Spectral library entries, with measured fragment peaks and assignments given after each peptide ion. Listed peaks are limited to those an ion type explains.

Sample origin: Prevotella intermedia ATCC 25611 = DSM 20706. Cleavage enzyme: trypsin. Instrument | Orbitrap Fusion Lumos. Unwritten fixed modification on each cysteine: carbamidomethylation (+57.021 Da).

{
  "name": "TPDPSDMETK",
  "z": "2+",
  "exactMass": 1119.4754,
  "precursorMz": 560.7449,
  "m_z": [922.382, 807.355, 710.302, 623.268, 510.722, 510.220, 404.182, 314.135, 296.123, 199.108, 171.113, 147.113, 130.086, 129.102, 84.080, 84.044],
  "i": [2695, 10000, 1481, 1116, 2164, 2153, 4885, 2781, 827, 2234, 2878, 2034, 1724, 3098, 918, 416],
  "assignment": ["y8", "y7", "y6", "y5", "y9^2+i", "y9^2", "y7^2", "b3", "b3-H2O", "b2", "a2", "y1", "y1-NH3", "y1-H2O", "immonium K-NH3", "immonium E-H2O"]
}
Certainty: high

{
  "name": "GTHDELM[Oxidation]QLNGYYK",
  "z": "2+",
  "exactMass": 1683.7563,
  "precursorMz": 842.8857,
  "m_z": [1389.628, 1375.592, 1325.639, 1274.599, 1145.567, 1081.574, 1041.472, 977.471, 968.488, 885.446, 834.376, 810.885, 763.853, 731.850, 653.289, 644.305, 540.205, 530.262, 512.211, 473.239, 411.163, 335.134, 310.176, 296.136, 278.126, 253.093, 225.098, 147.113, 136.076, 130.086, 129.102, 110.071],
  "i": [3191, 1478, 3933, 2202, 2661, 2335, 1683, 1847, 2976, 1643, 1516, 2174, 2949, 3977, 2815, 4001, 4858, 3147, 1113, 1449, 3484, 1619, 7476, 3433, 2189, 10000, 1177, 4561, 4839, 2771, 4663, 5625],
  "assignment": ["y11", "b12", "y11-CH4SO", "y10", "y9", "y9-CH4SO", "b9", "b9-CH4SO", "y8-CH4SO", "y7", "precursor-NH3^2", "precursor-CH4SO^2", "y12^2", "y12-CH4SO^2", "b6", "y5", "b5", "y4", "a5", "y3", "b4", "internal NGY", "y2", "b3", "b3-H2O", "internal HD", "internal HD-CO", "y1", "immonium Y", "y1-NH3", "y1-H2O", "immonium H"]
}
Certainty: high

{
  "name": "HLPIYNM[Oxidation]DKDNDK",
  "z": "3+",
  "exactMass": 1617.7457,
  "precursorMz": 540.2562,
  "m_z": [1158.474, 1141.449, 1094.470, 995.404, 978.379, 931.415, 817.370, 741.347, 738.393, 734.330, 684.807, 676.299, 675.800, 652.809, 636.280, 624.350, 619.303, 579.741, 547.740, 498.211, 491.210, 461.287, 376.184, 374.208, 278.115, 262.140, 251.150, 223.155, 211.144, 183.149, 147.113, 136.076, 130.086, 129.102, 110.071],
  "i": [1250, 321, 707, 567, 283, 465, 387, 469, 388, 1389, 4072, 833, 530, 1516, 402, 508, 1321, 915, 342, 252, 1000, 1288, 781, 468, 303, 1345, 9839, 10000, 1985, 3242, 1057, 1799, 628, 1489, 2988],
  "assignment": ["y9", "y9-NH3", "y9-CH4SO", "y8", "y8-NH3", "y8-CH4SO", "y7-CH4SO", "y12^2", "b6", "y6", "y11^2", "y11-NH3^2", "y11-H2O^2", "y11-CH4SO^2", "y10^2", "b5", "y5", "y9^2", "y9-CH4SO^2", "y8^2", "y4", "b4", "y3", "internal PIY", "internal YN", "y2", "b2", "a2", "internal LP", "internal LP-CO", "y1", "immonium Y", "y1-NH3", "y1-H2O", "immonium H"]
}
Certainty: high

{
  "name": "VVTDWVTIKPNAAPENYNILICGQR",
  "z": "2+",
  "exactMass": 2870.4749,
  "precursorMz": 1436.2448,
  "m_z": [1957.991, 1829.897, 1812.874, 1733.842, 1732.839, 1618.802, 1547.764, 1476.728, 1427.238, 1395.769, 1250.633, 1229.642, 1229.142, 1136.597, 1086.565, 979.502, 973.527, 914.501, 896.491, 859.483, 801.416, 783.406, 746.400, 700.369, 682.357, 672.371, 633.317, 601.300, 583.291, 573.305, 520.232, 502.231, 415.220, 403.163, 401.184, 387.204, 360.200, 354.179, 302.115, 286.156, 258.160, 199.145, 175.119, 171.150, 159.092],
  "i": [2683, 10000, 865, 464, 400, 701, 1393, 4072, 295, 303, 969, 793, 365, 470, 482, 1209, 348, 425, 972, 403, 898, 2006, 872, 1306, 346, 293, 490, 3137, 581, 1476, 898, 2216, 1700, 1085, 417, 450, 438, 320, 496, 362, 291, 660, 316, 299, 614],
  "assignment": ["y17", "y16", "y16-NH3", "y15+i", "y15", "y14", "y13", "y12", "precursor-H2O^2", "b13", "y10", "y21^2+i", "y21^2", "y9", "y19^2", "y17^2", "y8", "b8", "b8-H2O", "y7", "b7", "b7-H2O", "y6", "b6", "b6-H2O", "a6", "y5", "b5", "b5-H2O", "a5", "y4", "internal VTDW", "b4", "internal TDW", "internal DWV", "internal WVT", "y3", "internal PNAA", "internal DW", "internal WV", "internal WV-CO", "b2", "y1", "a2", "immonium W"]
}
Certainty: high